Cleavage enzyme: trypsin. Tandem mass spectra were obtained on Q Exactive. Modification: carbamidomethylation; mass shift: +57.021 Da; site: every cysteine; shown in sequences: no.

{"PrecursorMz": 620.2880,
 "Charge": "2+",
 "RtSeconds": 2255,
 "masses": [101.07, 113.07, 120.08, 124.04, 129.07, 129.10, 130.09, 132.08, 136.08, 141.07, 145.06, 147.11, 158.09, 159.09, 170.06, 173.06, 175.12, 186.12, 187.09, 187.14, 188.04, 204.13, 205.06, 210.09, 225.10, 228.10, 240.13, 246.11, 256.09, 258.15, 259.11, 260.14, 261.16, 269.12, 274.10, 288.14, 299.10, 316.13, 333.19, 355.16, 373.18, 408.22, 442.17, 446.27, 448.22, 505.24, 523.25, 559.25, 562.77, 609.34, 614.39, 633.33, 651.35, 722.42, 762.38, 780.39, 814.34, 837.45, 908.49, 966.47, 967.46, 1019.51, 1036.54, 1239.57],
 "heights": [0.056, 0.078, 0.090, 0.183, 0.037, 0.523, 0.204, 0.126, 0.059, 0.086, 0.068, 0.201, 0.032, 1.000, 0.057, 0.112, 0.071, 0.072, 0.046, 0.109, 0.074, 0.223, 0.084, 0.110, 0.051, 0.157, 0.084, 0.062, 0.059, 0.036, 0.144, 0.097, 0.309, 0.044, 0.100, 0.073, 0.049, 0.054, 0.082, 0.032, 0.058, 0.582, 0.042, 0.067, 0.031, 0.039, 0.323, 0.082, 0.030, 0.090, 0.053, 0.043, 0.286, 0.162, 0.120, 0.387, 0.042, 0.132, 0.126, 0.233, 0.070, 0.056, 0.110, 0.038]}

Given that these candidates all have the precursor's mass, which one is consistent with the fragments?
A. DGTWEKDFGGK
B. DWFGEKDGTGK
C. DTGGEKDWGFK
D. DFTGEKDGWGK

Chosen: A (DGTWEKDFGGK).

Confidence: 0.99
Interpreted peaks: imm F 120.08 | y1-H2O 129.10 | y1-NH3 130.09 | a2 145.06 | y1 147.11 | imm W 159.09 | b2 173.06 | y2-H2O 186.12 | y2 204.13 | EK-H2O internal 240.13 | a3 246.11 | b3-H2O 256.09 | EK internal 258.15 | TW-CO internal 260.14 | y3 261.16 | b3 274.10 | TW internal 288.14 | WE internal 316.13 | EKD-H2O internal 355.16 | EKD internal 373.18 | y4 408.22 | b4-H2O 442.17 | KDFG internal 448.22 | y5-H2O 505.24 | y5 523.25 | WEKD internal 559.25 | y10++ 562.77 | y6 651.35 | y7-H2O 762.38 | y7 780.39 | b7-H2O 814.34 | y8 966.47 | parent 1239.57